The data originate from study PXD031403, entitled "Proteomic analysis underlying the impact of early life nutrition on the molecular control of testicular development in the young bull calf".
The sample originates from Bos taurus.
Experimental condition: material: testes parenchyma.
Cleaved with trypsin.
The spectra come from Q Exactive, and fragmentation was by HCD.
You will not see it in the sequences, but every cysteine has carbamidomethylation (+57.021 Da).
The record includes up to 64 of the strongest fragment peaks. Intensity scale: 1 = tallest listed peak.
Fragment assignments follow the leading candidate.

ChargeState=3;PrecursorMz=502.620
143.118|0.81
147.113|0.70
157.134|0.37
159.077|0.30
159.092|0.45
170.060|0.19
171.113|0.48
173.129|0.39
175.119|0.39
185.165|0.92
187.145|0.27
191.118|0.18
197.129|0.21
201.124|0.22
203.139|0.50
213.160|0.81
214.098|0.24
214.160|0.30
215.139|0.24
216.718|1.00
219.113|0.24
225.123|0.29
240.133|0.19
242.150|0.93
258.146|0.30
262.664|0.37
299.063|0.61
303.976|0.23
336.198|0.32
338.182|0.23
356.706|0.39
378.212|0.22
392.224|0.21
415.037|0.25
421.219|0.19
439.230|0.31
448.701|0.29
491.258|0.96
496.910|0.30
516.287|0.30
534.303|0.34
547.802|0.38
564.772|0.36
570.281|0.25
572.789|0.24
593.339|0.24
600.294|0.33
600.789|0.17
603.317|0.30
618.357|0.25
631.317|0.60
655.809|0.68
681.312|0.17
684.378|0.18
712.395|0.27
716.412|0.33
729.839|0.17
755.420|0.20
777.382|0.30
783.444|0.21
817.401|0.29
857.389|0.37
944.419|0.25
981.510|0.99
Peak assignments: y1 at 175.119, y6 at 618.357, y7 at 755.420, y7(2+) at 378.212, y9 at 981.510, y9(2+) at 491.258, y10(2+) at 547.802, b2 at 171.113, y11-NH3(2+) at 603.317, a2 at 143.118, int(ALG) at 242.150
Peptide candidates: {"AVLQIPEHTALGTR": "very likely"}
Monoisotopic mass: 1504.8362 Da
Cleavages seen: 6 of 13
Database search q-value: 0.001
Protein: Protocadherin-16 (DCHS1, A0AAA9S2A5)
Residues: 225-238
Species: Bos taurus
Measured neutral mass: 1504.838 Da
Residues whose order the peaks leave open: A1-V2, L3-Q4, P6-E7, T9-T13